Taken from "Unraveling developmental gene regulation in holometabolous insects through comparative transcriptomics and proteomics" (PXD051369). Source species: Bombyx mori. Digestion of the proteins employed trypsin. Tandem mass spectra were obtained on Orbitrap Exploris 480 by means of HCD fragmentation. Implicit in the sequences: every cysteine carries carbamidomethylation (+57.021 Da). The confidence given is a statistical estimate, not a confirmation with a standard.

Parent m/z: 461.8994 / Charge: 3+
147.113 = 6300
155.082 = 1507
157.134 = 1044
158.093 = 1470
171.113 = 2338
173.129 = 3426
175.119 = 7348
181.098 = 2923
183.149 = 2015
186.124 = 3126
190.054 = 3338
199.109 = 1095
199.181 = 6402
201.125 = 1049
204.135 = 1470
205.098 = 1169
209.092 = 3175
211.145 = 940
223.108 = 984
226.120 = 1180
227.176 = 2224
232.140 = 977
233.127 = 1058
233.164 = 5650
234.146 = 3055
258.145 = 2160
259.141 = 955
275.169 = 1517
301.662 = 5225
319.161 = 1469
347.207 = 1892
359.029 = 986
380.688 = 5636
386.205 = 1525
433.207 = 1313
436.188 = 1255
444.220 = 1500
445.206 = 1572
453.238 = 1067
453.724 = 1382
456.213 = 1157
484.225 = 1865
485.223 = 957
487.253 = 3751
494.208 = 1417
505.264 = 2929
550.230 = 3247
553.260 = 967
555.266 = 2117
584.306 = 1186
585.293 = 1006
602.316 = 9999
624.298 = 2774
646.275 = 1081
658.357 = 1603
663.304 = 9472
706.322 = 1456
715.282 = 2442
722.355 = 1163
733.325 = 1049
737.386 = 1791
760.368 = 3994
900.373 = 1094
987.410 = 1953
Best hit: LIVASGQCAGHDR (99%)
Modifications: only the fixed ones | Elemental formula: C56H94N20O19S | Monoisotopic mass: 1382.6725 Da | Precursor mass error: +2.8 ppm | Matched intensity: 17% | Bonds covered: 6 of 12 | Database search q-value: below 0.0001 | Precursor neutral mass: 1382.676 Da | Order not fixed by the main ion series: V3-A4, G6-C8, G10-D12
Ion assignments:
158.09: y1-NH3
175.12: y1
199.18: a2
205.10: y3-H2O++
227.18: b2
484.23: y4
494.21: y9++
555.27: y5
900.37: y8
987.41: y9